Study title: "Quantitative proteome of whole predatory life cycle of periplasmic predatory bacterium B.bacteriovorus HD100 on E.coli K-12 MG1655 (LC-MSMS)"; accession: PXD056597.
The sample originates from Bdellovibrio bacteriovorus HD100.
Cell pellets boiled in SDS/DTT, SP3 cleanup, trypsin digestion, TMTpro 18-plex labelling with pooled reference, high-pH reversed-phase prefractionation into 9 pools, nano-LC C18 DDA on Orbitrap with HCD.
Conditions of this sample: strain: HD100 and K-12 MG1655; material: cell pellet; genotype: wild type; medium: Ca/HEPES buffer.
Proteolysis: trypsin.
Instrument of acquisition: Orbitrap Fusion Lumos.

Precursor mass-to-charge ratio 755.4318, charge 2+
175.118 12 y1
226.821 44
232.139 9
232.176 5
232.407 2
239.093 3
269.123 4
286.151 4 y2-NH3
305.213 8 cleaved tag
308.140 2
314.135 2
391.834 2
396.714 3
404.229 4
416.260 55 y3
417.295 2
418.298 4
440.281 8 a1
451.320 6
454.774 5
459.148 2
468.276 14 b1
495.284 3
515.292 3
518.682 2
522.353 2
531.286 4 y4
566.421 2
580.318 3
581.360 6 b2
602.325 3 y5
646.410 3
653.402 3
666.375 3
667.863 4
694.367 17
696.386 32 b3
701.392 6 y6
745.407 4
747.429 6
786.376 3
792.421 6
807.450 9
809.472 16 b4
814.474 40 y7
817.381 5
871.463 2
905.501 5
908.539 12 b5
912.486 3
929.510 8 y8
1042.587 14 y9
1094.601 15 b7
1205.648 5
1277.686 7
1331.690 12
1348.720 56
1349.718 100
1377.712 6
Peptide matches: {"[+304.2071]-YIDIVADLQR": "confident, 99%"}
Mods: a TMTpro tag on the N-terminus | Calculated mass: 1508.8523 Da | Cleavages seen: 8 of 9 | Protein: Fido domain-containing protein (Bd2033, Q6MLH7) | Location: 332-341 | Species: Bdellovibrio bacteriovorus